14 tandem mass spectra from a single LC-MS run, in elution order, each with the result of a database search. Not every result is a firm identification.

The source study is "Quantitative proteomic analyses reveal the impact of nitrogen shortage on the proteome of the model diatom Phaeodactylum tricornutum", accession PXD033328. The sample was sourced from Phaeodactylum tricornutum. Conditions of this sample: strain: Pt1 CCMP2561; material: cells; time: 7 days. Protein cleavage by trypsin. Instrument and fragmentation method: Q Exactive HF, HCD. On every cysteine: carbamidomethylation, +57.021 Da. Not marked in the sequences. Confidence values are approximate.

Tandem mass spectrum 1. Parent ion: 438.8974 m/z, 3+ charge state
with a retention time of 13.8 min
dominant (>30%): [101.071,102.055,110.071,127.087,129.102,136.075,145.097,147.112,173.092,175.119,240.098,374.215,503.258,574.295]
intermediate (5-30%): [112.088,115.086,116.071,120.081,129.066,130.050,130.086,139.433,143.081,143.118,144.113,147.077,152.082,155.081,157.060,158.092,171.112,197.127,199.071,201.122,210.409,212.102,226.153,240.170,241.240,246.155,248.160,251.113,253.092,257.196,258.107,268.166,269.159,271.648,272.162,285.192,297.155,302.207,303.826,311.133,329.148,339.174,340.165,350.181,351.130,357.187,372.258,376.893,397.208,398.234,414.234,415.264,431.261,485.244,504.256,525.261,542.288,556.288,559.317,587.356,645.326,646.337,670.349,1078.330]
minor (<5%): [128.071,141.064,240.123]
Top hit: [+43.0058]-KIEQQAAEQAR
Reliability: 0.45
Other candidates: K[+43.0058]IEQQAAEQAR (0.40)
Ion assignments, taking the likeliest candidate: 101.071: immonium Q; 102.055: immonium E; 112.088: immonium R-NH3; 144.113: a1; 158.092: y1-NH3; 175.119: y1; 246.155: y2; 257.196: a2; 268.166: b2-NH3; 271.648: b4++; 285.192: b2; 357.187: y3-NH3; 374.215: y3; 397.208: b3-NH3; 414.234: b3; 485.244: y4-H2O; 503.258: y4; 525.261: b4-NH3; 542.288: b4; 556.288: y5-H2O; 574.295: y5; 645.326: y6; 670.349: b5

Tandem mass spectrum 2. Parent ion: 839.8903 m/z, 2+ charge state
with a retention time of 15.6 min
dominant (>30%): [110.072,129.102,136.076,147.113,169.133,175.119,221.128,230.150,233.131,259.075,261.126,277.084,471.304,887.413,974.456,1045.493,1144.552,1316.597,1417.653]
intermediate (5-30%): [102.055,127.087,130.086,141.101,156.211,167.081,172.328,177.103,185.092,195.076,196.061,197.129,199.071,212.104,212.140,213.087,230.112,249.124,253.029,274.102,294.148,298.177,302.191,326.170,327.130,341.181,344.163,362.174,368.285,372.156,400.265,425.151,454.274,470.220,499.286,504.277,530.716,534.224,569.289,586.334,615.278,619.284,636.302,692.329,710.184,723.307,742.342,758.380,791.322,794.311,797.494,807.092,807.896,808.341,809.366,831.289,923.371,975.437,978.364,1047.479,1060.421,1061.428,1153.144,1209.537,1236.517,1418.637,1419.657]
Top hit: M[+15.9949]LTGDVASEGDDAPKR via the M+1 peak
Reliability: 0.99
Ion assignments: 102.055: immonium E; 175.119: y1; 197.129: b2-CH4SO; 233.131: a2; 261.126: b2; 274.102: int. TGD; 298.177: b3-CH4SO; 344.163: b3-H2O; 362.174: b3; 400.265: y3; 454.274: y4-NH3; 471.304: y4; 534.224: b5; 569.289: b6-CH4SO; 586.334: y5; 615.278: b6-H2O; 758.380: y7; 887.413: y8; 974.456: y9; 1045.493: y10; 1144.552: y11; 1316.597: y13; 1417.653: y14

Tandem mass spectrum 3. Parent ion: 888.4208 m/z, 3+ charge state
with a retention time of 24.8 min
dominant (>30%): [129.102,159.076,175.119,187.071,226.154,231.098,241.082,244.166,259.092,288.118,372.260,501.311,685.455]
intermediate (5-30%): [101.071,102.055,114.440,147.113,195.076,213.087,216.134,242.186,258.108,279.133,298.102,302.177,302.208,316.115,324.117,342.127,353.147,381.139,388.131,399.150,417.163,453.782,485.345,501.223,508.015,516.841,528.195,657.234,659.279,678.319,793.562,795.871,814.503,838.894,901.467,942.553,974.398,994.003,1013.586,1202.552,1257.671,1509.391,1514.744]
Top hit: EETGEEADASKEQDEAQESIIKPK via the M+2 peak
Reliability: 0.99
Ion assignments: 101.071: immonium Q; 102.055: a1; 129.102: y1-H2O; 147.113: y1; 159.076: int. TG; 187.071: int. GE; 216.134: int. SK; 226.154: y2-H2O; 231.098: a2; 241.082: b2-H2O; 242.186: int. IK; 244.166: y2; 258.108: int. EQ; 259.092: b2; 288.118: int. ETG; 298.102: int. GEE-H2O; 316.115: int. GEE; 342.127: b3-H2O; 372.260: y3; 399.150: b4-H2O; 417.163: b4; 485.345: y4; 528.195: b5-H2O; 657.234: b6-H2O; 685.455: y6; 814.503: y7; 942.553: y8; 994.003: y18++; 1013.586: y9; 1257.671: y11; 1514.744: y13

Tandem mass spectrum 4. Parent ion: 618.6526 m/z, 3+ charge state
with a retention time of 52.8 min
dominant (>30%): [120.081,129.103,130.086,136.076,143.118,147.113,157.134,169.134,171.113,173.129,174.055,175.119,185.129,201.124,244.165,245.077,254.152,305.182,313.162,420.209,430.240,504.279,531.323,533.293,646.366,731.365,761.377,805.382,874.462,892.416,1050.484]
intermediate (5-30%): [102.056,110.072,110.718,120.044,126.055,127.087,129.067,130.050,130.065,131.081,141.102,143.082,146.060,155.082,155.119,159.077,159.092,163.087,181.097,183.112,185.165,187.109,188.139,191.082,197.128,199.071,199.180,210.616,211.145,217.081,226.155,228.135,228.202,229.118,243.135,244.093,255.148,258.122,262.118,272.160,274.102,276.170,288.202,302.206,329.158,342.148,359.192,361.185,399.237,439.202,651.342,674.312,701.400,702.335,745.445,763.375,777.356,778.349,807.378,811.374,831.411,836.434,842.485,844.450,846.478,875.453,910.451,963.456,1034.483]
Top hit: M[+15.9949]PPPPPSESATVLIDGTK via the M+1 peak
Reliability: 0.90
Ion assignments: 102.056: immonium E; 129.103: y1-H2O; 130.086: y1-NH3; 147.113: y1; 181.097: b2-CH4SO; 305.182: y3; 342.148: b3; 420.209: y4; 439.202: b4; 533.293: y5; 702.335: b7-H2O; 745.445: y7; 844.450: y17-H2O++

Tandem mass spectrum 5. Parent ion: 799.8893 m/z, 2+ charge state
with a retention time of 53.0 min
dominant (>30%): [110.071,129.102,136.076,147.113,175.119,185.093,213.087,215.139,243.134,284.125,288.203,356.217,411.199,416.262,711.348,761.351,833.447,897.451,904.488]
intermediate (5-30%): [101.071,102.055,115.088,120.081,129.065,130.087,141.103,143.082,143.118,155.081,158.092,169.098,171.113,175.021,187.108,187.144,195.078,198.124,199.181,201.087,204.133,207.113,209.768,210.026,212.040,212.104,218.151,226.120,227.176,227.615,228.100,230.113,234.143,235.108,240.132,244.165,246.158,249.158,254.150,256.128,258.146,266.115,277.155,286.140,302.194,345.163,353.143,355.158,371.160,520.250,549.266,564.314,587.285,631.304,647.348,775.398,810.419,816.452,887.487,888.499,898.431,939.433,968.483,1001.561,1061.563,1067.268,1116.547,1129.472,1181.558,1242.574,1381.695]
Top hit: LELLCAHPDLCEK via the M+1 peak
Reliability: 0.99
Ion assignments: 102.055: immonium E; 110.071: immonium H; 129.102: y1-H2O; 130.087: y1-NH3; 147.113: y1; 215.139: a2; 243.134: b2; 258.146: y2-H2O; 356.217: b3; 549.266: y4; 761.351: y6; 1129.472: y9

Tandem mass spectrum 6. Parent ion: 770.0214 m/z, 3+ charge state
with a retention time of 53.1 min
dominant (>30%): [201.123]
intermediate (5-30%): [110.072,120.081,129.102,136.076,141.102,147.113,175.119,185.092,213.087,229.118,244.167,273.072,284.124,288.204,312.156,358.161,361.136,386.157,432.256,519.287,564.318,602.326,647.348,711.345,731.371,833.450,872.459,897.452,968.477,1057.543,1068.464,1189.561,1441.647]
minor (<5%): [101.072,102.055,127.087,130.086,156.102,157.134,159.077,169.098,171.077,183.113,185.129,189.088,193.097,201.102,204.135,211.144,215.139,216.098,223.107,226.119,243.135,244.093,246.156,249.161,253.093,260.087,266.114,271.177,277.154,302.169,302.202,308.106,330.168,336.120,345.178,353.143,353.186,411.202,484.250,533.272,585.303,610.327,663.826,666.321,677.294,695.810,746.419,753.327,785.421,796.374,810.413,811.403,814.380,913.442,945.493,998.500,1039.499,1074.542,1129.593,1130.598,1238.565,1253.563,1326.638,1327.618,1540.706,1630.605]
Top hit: DLTSGDIVDHDETLEM[+15.9949]SGSIR via the M+2 peak
Reliability: 0.99
Ion assignments: 102.055: immonium E; 110.072: immonium H; 175.119: y1; 201.123: a2; 229.118: b2; 260.087: int. SGD; 271.177: y2-NH3; 288.204: y2; 302.169: a3; 312.156: b3-H2O; 330.168: b3; 345.178: int. SGSI; 361.136: int. TSGD; 432.256: y4; 519.287: y5; 602.326: y6-CH4SO; 666.321: y6; 695.810: y12++; 731.371: y7-CH4SO; 753.327: y13++; 945.493: y9-CH4SO; 1074.542: y10-CH4SO; 1189.561: y11-CH4SO; 1253.563: y11; 1441.647: y13-CH4SO

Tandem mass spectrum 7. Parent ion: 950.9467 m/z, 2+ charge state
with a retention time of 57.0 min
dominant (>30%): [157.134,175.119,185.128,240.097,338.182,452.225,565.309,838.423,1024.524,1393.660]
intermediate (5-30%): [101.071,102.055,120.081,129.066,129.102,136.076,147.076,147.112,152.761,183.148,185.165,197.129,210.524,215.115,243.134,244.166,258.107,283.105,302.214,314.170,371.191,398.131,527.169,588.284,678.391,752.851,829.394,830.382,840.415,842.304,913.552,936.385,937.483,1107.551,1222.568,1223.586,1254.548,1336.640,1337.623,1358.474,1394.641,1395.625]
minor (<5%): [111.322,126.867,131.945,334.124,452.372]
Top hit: AIEQGNDM[+15.9949]SVCLLNYR via the M+2 peak
Reliability: 0.98
Ion assignments: 101.071: immonium Q; 102.055: immonium E; 136.076: immonium Y; 157.134: a2; 175.119: y1; 185.128: b2; 240.097: int. EQ-H2O; 243.134: int. IE; 258.107: int. EQ; 314.170: b3; 338.182: y2; 371.191: int. IEQ; 452.225: y3; 565.309: y4; 678.391: y5; 838.423: y6; 937.483: y7; 1024.524: y8; 1393.660: y12-CH4SO

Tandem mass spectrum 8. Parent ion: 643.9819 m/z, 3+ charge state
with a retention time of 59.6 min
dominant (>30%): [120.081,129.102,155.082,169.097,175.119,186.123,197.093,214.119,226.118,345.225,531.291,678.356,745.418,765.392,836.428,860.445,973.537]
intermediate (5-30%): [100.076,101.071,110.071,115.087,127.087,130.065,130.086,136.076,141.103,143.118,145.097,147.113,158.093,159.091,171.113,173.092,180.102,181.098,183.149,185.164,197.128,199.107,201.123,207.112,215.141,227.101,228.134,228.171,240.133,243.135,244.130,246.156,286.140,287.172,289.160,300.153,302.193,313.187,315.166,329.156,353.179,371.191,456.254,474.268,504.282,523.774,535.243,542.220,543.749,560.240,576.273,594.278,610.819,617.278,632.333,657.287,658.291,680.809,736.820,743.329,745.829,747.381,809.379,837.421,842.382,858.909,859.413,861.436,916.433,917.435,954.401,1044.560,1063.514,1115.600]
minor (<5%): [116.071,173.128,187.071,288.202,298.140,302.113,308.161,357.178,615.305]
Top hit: VNVKEEFPEASFGEVAR with a sodium ion in place of a proton (+21.982 Da) (unlocalised)
Reliability: 0.90
Ion assignments: 120.081: immonium F; 143.118: int. VA-CO; 158.093: y1-NH3; 171.113: int. VA; 175.119: y1; 186.123: a2; 187.071: int. GE; 197.093: b2-NH3; 199.107: int. PE-CO; 214.119: b2; 227.101: int. PE; 228.171: int. VK; 246.156: y2; 286.140: int. GEV; 298.140: int. PEA; 300.153: int. EVA; 313.187: b3; 345.225: y3; 357.178: int. GEVA; 456.254: y4-H2O; 474.268: y4; 531.291: y5; 678.356: y6; 680.809: y12++; 736.820: y13-NH3++; 747.381: y7-H2O; 765.392: y7; 809.379: y14++; 836.428: y8; 858.909: y15++

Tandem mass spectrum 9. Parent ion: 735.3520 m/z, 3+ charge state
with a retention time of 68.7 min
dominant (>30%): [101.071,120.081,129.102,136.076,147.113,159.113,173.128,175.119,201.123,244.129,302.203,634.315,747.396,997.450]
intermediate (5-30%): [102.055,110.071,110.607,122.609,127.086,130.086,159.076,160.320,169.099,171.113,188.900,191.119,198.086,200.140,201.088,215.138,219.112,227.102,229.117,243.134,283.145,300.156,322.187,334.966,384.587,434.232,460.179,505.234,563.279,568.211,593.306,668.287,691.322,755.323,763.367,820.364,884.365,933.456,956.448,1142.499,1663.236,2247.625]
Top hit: SLQNGGFTAQSILESM[+15.9949]SSAEK via the M+3 peak
Reliability: 0.50
Other candidates: SLQN[+0.9840]GGFTAQSILESM[+15.9949]SSAEK via the M+2 peak (0.35)
Ion assignments, taking the likeliest candidate: 101.071: immonium Q; 102.055: immonium E; 120.081: immonium F; 129.102: y1-H2O; 130.086: y1-NH3; 147.113: y1; 173.128: a2; 201.123: b2; 668.287: y6; 691.322: y7-CH4SO; 755.323: y7; 820.364: y8-CH4SO; 884.365: y8; 933.456: y9-CH4SO; 997.450: y9

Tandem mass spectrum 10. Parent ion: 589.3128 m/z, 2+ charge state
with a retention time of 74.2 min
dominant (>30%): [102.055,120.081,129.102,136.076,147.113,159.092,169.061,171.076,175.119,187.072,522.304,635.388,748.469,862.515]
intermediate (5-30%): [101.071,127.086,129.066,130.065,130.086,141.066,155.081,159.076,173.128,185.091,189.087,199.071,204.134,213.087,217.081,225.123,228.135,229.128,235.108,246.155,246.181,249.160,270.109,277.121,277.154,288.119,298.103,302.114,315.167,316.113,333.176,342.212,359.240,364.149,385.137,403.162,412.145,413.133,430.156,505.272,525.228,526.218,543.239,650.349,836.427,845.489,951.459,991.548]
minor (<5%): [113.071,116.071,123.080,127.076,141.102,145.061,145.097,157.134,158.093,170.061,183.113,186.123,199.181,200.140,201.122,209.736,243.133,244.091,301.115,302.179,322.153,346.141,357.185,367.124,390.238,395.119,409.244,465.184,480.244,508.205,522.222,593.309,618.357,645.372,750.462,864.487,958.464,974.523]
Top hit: [+42.0106]-SGENLLYLAR
Reliability: 0.65
Ion assignments: 102.055: a1; 136.076: immonium Y; 158.093: y1-NH3; 159.076: a2; 169.061: b2-H2O; 175.119: y1; 187.072: b2; 200.140: int. NL-CO; 228.135: int. NL; 229.128: y2-NH3; 244.091: int. EN; 246.155: y2; 249.160: int. LY-CO; 277.154: int. LY; 288.119: a3; 298.103: b3-H2O; 301.115: int. GEN; 316.113: b3; 342.212: y3-NH3; 359.240: y3; 390.238: int. LLY; 412.145: b4-H2O; 413.133: b4-NH3; 430.156: b4; 505.272: y4-NH3; 522.304: y4; 525.228: b5-H2O; 526.218: b5-NH3; 543.239: b5; 618.357: y5-NH3; 635.388: y5; 748.469: y6; 845.489: y7-NH3; 862.515: y7; 974.523: y8-NH3; 991.548: y8

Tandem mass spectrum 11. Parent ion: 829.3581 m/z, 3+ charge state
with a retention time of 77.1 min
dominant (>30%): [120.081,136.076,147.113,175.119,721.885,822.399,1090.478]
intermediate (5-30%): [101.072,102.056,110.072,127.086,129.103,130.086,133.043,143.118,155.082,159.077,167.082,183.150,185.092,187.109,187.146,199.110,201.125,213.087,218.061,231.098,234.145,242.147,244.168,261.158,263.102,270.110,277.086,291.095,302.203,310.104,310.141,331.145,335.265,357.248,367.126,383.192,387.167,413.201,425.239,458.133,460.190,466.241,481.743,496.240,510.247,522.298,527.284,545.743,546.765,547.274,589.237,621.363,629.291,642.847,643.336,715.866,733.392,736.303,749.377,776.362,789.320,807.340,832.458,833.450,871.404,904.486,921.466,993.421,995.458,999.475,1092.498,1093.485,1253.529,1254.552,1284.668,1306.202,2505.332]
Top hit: EECGLPSVETEYPGCFYYQR via the M+2 peak
Reliability: 0.90
Ion assignments: 101.072: immonium Q; 102.056: a1; 120.081: immonium F; 133.043: immonium C(cam); 136.076: immonium Y; 175.119: y1; 231.098: a2; 331.145: int. CGL; 413.201: int. PSVE; 458.133: b4-H2O; 460.190: y6-NH3++; 466.241: y3; 545.743: y8++; 589.237: b5; 776.362: y5; 993.421: y7; 1090.478: y8; 1253.529: y9

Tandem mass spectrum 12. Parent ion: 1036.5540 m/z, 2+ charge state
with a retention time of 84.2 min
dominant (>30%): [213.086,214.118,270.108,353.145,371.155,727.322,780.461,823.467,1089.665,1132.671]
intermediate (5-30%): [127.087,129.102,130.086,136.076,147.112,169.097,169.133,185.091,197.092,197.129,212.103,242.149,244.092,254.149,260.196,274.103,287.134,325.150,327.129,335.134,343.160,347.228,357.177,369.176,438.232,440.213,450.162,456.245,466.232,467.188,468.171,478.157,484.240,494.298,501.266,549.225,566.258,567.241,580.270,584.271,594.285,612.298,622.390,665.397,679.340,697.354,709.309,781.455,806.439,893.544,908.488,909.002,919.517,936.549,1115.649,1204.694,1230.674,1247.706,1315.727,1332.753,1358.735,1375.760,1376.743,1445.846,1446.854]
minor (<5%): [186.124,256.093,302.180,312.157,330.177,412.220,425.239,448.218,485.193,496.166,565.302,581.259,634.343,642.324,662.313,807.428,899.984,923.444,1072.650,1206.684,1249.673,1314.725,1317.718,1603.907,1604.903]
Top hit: VNPDGTIQDPVLGTK[+43.0058]FSLK
Reliability: 0.90
Ion assignments: 129.102: y1-H2O; 130.086: y1-NH3; 147.112: y1; 186.124: a2; 197.092: b2-NH3; 214.118: b2; 256.093: int. DGT-H2O; 260.196: y2; 270.108: int. PDG; 274.103: int. DGT; 312.157: int. DPV; 327.129: int. NPD; 330.177: int. GTK[+43.0058]; 347.228: y3; 357.177: int. IQD; 371.155: int. PDGT; 425.239: int. DPVL; 440.213: int. QDPV; 484.240: int. PDGTI; 494.298: y4; 566.258: b6-H2O; 567.241: b6-NH3; 584.271: b6; 612.298: int. PDGTIQ; 665.397: y5; 679.340: b7-H2O; 697.354: b7; 806.439: y7-NH3; 823.467: y7; 919.517: y8-NH3; 936.549: y8; 1115.649: y10-NH3; 1132.671: y10; 1230.674: y11-NH3; 1247.706: y11; 1358.735: y12-NH3; 1375.760: y12

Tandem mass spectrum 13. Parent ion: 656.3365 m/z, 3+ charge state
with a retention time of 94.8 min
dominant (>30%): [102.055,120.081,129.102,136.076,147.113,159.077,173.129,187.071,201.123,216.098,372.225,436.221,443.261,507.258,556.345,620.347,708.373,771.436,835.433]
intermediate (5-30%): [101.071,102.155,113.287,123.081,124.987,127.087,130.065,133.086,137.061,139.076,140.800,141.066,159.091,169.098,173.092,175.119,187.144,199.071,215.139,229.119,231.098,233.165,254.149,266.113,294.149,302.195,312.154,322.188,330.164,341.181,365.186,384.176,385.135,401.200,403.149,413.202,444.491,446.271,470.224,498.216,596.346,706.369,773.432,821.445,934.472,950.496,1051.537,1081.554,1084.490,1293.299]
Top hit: DAESLASIETISQLAAAM[+15.9949]K via the M+2 peak
Reliability: 0.99
Ion assignments: 101.071: immonium Q; 102.055: immonium E; 129.102: y1-H2O; 147.113: y1; 159.077: a2; 187.071: b2; 294.149: y2; 312.154: int. ESL-H2O; 330.164: int. ESL; 365.186: y3; 372.225: y4-CH4SO; 385.135: b4-H2O; 403.149: b4; 436.221: y4; 443.261: y5-CH4SO; 498.216: b5-H2O; 507.258: y5; 556.345: y6-CH4SO; 620.347: y6; 771.436: y8-CH4SO; 835.433: y8

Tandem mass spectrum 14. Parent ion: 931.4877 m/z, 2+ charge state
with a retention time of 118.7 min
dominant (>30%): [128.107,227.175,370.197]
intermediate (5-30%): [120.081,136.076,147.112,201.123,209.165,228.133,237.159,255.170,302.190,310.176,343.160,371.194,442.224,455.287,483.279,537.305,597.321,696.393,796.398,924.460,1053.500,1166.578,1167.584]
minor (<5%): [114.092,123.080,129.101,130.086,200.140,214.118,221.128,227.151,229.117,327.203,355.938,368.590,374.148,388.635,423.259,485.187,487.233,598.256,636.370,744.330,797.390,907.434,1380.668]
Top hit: [+42.0106]-LVDLNVIEQCVNLYK
Reliability: 0.90
Ion assignments: 128.107: a1; 129.101: y1-H2O; 130.086: y1-NH3; 136.076: immonium Y; 147.112: y1; 200.140: int. LN-CO; 201.123: int. DL-CO; 214.118: int. NV; 227.175: a2; 228.133: int. LN; 229.117: int. DL; 237.159: b2-H2O; 255.170: b2; 310.176: y2; 327.203: int. LNV; 343.160: int. DLN; 370.197: b3; 371.194: int. IEQ; 374.148: int. CVN; 423.259: y3; 455.287: a4; 483.279: b4; 487.233: int. CVNL; 537.305: y4; 597.321: b5; 636.370: y5; 696.393: b6; 796.398: y6; 907.434: y7-NH3; 924.460: y7; 1053.500: y8; 1166.578: y9; 1167.584: y9 isotope